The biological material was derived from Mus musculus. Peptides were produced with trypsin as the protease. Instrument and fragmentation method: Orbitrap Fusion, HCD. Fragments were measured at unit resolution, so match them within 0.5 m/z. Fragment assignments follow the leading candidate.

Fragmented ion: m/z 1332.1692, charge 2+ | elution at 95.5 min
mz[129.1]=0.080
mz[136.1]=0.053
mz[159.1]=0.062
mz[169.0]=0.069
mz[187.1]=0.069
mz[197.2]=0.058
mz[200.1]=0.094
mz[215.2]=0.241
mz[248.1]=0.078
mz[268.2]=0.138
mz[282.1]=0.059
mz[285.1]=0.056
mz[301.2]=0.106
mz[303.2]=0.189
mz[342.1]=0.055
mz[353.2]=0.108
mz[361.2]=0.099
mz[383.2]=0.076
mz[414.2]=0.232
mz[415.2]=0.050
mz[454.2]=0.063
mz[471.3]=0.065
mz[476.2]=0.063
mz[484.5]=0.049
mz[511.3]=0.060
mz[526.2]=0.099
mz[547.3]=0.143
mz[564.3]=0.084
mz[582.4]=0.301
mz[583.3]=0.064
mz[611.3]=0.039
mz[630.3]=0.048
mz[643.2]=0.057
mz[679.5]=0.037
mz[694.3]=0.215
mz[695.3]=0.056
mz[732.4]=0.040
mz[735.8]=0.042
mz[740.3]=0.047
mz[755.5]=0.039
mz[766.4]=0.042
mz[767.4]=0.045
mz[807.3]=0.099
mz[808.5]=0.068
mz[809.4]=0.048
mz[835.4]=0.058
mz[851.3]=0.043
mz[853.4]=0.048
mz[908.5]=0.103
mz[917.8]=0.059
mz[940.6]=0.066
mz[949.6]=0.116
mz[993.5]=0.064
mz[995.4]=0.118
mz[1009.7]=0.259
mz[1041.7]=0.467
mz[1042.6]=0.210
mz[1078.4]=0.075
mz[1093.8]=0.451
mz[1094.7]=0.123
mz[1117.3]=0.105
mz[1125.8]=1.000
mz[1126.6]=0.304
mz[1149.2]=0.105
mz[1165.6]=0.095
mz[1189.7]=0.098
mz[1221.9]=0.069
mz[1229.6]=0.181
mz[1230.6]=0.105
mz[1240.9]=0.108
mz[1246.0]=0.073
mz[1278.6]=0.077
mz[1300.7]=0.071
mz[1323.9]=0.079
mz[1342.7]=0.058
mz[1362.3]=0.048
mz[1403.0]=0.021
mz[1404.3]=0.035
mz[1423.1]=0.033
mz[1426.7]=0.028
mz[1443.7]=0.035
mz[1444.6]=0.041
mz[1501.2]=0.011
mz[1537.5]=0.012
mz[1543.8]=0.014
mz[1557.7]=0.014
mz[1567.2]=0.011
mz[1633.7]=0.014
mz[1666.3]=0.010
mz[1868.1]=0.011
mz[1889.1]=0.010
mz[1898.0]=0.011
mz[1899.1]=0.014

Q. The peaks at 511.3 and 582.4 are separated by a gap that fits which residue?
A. Spacing 71.1 -> alanine (A), residue mass 71.0.

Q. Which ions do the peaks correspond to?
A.
* 129.1 = y1-H2O
* 159.1 = Imm-W
* 187.1 = a2
* 197.2 = b2-H2O
* 215.2 = b2
* 248.1 = y2
* 268.2 = b3-H2O
* 361.2 = y3
* 414.2 = b4
* 415.2 = b4 isotope
* 511.3 = b5
* 547.3 = y4
* 564.3 = b6-H2O
* 582.4 = b6
* 583.3 = b6 isotope
* 694.3 = y5
* 695.3 = y5 isotope
* 766.4 = b8
* 807.3 = y6
* 835.4 = a9
* 908.5 = y7
* 949.6 = y16 2+
* 995.4 = y8
* 1041.7 = y18 2+
* 1125.8 = y20 2+
* 1189.7 = y21 2+
* 1229.6 = y10
* 1230.6 = y10 isotope
* 1342.7 = y11
* 1426.7 = y12-NH3
* 1443.7 = y12

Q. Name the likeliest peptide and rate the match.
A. LTAQPAPSPEDLTLSM[Oxidation]STIM[Oxidation]WLTK
Assignment confidence: 99%

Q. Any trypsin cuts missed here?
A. There are none.

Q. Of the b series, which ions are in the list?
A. b2, b4, b5, b6 and b8.

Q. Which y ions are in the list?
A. y2, y3, y4, y5, y6, y7, y8, y10, y11, y12, y16, y18, y20 and y21.